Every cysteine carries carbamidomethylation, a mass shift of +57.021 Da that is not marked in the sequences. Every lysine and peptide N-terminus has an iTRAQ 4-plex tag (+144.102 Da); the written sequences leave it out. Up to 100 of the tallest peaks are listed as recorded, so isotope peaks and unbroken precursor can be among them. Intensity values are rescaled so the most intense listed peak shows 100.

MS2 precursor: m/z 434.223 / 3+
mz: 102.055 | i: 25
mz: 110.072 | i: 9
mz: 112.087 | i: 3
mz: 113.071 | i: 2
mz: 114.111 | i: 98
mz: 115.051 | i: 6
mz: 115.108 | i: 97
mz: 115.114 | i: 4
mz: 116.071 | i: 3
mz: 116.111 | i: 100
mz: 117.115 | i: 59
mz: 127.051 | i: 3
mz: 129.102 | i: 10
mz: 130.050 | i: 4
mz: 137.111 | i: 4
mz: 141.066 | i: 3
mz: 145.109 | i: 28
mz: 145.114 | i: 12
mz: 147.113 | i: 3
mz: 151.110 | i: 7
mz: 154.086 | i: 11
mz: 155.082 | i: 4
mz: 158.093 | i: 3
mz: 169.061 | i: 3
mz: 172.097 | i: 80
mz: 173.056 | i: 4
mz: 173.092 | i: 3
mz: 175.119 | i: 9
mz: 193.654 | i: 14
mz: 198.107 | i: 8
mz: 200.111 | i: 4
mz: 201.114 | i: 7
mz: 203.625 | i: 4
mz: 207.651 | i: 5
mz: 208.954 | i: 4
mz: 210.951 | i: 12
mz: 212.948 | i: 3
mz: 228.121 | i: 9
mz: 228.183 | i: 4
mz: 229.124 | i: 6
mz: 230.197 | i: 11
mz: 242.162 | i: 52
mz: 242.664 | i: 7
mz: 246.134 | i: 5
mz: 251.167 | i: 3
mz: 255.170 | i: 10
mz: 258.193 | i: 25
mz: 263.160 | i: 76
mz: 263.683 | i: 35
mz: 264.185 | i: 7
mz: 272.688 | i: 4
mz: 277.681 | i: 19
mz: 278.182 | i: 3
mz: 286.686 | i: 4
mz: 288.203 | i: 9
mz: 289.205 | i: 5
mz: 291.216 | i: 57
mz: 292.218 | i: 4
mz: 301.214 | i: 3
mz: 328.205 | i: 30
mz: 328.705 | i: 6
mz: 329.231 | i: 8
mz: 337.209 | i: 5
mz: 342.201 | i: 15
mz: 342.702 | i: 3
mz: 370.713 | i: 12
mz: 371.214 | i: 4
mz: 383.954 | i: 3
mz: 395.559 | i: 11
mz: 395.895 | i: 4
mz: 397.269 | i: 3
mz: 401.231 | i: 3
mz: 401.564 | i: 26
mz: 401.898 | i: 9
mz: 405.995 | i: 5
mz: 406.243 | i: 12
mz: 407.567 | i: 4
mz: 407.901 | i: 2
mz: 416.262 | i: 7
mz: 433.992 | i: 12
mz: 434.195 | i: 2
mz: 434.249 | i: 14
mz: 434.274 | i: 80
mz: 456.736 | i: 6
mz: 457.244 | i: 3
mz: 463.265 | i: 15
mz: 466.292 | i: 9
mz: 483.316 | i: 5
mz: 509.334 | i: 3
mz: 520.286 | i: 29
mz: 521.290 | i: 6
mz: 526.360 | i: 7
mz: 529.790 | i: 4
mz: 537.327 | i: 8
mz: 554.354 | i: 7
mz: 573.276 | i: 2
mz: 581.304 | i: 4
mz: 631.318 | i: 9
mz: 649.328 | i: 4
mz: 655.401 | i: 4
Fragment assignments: 291.216 -> y1 +K, 406.243 -> y2 +D, 203.625 -> y2²⁺, 463.265 -> y3 +G, 520.286 -> y4 +G, 649.328 -> y5 +E, 301.214 -> b1 +R, 151.110 -> b1²⁺, 207.651 -> b2²⁺ +L, 631.318 -> y5-H2O, 397.269 -> b2-NH3, 483.316 -> b3-H3PO4, 242.162 -> b3-H3PO4²⁺, 554.354 -> b4-H3PO4, 277.681 -> b4-H3PO4²⁺, 342.201 -> b5-H3PO4²⁺, 370.713 -> b6-H3PO4²⁺, 456.736 -> b8-H3PO4²⁺, 401.564 -> precursor-H3PO4³⁺, 102.055 -> imm E, 112.087 -> imm R-NH3, 145.109 -> whole tag, 114.111 -> tag reporter, 115.108 -> tag reporter, 115.114 -> tag reporter, 116.111 -> tag reporter, 117.115 -> tag reporter, 242.664 -> b3-H3PO4²⁺ 13C, 278.182 -> b4-H3PO4²⁺ 13C, 292.218 -> y1 13C, 342.702 -> b5-H3PO4²⁺ 13C, 371.214 -> b6-H3PO4²⁺ 13C, 401.898 -> precursor-H3PO4³⁺ 13C, 521.290 -> y4 13C
Putative peptide: RLS[Phospho]AEGGDK
Conf.: confident
Competing matches: n/a
Modified residues: phosphorylation on S3
Bond coverage: 7 of 8
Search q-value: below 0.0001
Species: Mus musculus
Order not shown by the fragments: S3-A4

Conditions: Taxon: Mus musculus. The protein sample was treated with trypsin for digestion. Instrument for these spectra: Q Exactive.